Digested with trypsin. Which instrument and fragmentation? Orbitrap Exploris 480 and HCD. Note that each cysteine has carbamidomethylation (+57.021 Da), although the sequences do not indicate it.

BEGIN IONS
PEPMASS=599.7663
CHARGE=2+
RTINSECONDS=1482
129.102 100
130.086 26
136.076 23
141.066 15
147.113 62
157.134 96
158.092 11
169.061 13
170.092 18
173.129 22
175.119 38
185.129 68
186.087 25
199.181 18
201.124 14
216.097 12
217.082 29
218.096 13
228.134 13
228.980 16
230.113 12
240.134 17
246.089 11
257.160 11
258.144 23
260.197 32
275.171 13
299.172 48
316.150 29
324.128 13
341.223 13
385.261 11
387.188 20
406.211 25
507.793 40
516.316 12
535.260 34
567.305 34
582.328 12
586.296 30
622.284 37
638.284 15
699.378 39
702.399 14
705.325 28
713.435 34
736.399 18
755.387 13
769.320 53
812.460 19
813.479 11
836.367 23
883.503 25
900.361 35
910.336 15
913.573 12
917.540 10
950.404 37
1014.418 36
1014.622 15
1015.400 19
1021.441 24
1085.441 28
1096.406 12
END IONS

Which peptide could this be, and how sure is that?
LANMM[Oxidation]SEMQK [98%]

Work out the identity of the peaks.
129.10: y1-H2O+
130.09: y1-NH3+
147.11: y1+
157.13: a2+
185.13: b2+
257.16: y2-H2O+
258.14: y2-NH3+
275.17: y2+
299.17: b3+
406.21: y3+
535.26: y4+
622.28: y5+
705.33: y6-CH4SO+
769.32: y6+
836.37: y7-CH4SO+
900.36: y7+
950.40: y8-CH4SO+
1021.44: y9-CH4SO+
1085.44: y9+

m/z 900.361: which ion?
The ion observed at m/z 900.361 is y7+. It represents the last 7 residues (MMSEMQK), charge 1+.